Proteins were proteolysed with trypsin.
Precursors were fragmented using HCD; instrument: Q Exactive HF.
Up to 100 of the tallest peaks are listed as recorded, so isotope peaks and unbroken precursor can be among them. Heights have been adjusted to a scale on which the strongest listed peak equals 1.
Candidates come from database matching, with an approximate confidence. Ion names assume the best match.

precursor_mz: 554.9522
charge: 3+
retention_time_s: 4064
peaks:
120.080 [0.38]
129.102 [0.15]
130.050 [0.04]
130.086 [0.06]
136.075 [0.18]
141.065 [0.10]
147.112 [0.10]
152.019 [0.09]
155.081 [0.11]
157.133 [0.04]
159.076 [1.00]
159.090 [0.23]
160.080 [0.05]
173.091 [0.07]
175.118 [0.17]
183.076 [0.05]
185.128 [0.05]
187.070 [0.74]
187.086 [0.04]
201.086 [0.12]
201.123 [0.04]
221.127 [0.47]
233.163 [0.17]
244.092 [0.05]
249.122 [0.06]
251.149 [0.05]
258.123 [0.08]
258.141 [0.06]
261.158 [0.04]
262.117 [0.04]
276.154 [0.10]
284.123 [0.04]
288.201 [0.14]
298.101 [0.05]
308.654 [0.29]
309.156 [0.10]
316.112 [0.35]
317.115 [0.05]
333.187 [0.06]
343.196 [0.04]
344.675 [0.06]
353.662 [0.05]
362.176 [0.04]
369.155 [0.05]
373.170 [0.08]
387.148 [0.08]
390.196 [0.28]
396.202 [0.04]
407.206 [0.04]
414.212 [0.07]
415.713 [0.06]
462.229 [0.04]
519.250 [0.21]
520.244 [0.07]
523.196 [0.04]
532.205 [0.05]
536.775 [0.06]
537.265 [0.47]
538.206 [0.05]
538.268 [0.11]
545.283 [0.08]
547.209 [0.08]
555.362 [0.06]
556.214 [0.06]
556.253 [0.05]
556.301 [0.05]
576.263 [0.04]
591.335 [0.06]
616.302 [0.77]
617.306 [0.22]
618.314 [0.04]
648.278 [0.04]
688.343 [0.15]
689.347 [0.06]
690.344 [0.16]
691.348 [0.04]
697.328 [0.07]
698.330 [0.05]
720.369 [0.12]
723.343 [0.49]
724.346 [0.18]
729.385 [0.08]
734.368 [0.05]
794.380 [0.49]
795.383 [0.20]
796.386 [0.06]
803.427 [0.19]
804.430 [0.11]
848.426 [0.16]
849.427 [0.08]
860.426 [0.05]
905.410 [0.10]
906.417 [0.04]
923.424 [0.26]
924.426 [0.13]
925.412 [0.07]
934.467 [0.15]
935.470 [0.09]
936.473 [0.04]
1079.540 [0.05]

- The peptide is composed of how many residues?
  15 residues long.

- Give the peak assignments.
  y1 +R (175.118); y3 +SA (333.187); y4 +E (462.229); y5 +G (519.250); y6 +P (616.302); y6++ (308.654); y7 +L (729.385); y8 +M (860.426); b3 +KVD (343.196); b6 +PSY (690.344); b7 +L (803.427); b8 +M (934.467); int PGE (284.123); immonium Y (136.075); y6++ M+1 (309.156); y6 M+1 (617.306); y6 M+2 (618.314); b6 M+1 (691.348); b7 M+1 (804.430); b8 M+1 (935.470); b8 M+2 (936.473)

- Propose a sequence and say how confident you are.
  KVDPSYLMLPGESAR
Estimated probability: 0.99